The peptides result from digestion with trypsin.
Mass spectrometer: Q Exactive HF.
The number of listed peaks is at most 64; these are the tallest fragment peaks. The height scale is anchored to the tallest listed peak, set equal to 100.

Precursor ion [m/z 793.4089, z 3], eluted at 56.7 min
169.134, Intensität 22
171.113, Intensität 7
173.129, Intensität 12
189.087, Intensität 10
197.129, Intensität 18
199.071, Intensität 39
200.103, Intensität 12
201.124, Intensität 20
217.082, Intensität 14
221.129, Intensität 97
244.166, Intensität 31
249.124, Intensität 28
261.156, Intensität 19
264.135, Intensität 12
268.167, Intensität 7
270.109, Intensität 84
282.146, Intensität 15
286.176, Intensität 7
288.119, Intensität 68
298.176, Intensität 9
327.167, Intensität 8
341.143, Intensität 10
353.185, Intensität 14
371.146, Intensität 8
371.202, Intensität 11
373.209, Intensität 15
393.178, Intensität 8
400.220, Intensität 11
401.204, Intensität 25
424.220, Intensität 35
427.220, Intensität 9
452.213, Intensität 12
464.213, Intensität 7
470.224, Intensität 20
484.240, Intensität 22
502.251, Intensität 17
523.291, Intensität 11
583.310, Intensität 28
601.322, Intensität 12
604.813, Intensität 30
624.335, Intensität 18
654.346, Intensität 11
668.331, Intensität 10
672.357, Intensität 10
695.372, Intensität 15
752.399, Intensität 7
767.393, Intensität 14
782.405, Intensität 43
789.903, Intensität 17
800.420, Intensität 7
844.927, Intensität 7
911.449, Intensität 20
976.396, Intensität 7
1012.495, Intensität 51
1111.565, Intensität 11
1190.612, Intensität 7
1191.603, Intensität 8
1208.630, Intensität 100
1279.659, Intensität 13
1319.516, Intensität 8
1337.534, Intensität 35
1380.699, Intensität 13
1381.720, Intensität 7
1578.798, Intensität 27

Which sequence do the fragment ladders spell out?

Since the precursor at m/z 793.4089 has charge 3+, its neutral mass is 2377.205 Da.

The y ions, taken from the C-terminus, build up from water plus a proton (19.018):
y2 261.156: +242.138 = a gap, perhaps E + L/I, or K + N
y3 424.220: +163.064 = Y
y4 523.291: +99.071 = V
y5 624.335: +101.044 = T
y6 695.372: +71.037 = A
y7 782.405: +87.033 = S
y8 911.449: +129.044 = E
y9 1012.495: +101.046 = T
y10 1111.565: +99.070 = V
y12 1279.659: +168.094 = a gap, perhaps A + P
y13 1380.699: +101.040 = T
y15 1578.798: +198.099 = a gap, perhaps P + T
Between the last y ion and the whole peptide (MH+): 799.41 = residues left unassigned

b ladder, read from the N-terminal end, beginning with a proton (1.007):
b2 217.082: +216.075 = a gap, perhaps D + T, or E + S
b3 288.119: +71.037 = A
b4 401.204: +113.085 = L/I
b5 502.251: +101.047 = T
b6 601.322: +99.071 = V
b7 672.357: +71.035 = A
b8 800.420: +128.063 = Q

That gives [gap 216.075]ALTVAQ[gap 198.099]T[gap 168.094]VTESATVY[gap 242.138]; these steps do not settle the rest. Read L as L or I.

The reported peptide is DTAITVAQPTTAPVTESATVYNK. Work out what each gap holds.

DT accounts for the 216.075 gap (calc. 216.075).
PT accounts for the 198.099 gap (calc. 198.100).
AP accounts for the 168.094 gap (calc. 168.090).
NK accounts for the 242.138 gap (calc. 242.138).
The whole peptide comes to 2377.201 Da, against 2377.205 measured.

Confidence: 0.99
Assignments: y2 261.156; y3 424.220; y4 523.291; y5 624.335; y6 695.372; y7 782.405; y8 911.449; y9 1012.495; y10 1111.565; y11++ 604.813; y12 1279.659; y13 1380.699; y15 1578.798; y15++ 789.903; b2 217.082; b3 288.119; b4 401.204; b5 502.251; b6 601.322; b7 672.357; b8 800.420; y11-H2O 1190.612; y16-H2O++ 844.927; b2-H2O 199.071; b3-H2O 270.109; b5-H2O 484.240; b6-H2O 583.310; b7-H2O 654.346; a2 189.087; a4 373.209; int. PV-CO 169.134; int. VA 171.113; int. TV-CO 173.129; int. PV 197.129; int. AQ 200.103; int. TV 201.124; int. APV 268.167; int. TAI 286.176; int. PVT 298.176; int. QPT 327.167; int. TVAQ 400.220; int. PVTE 427.220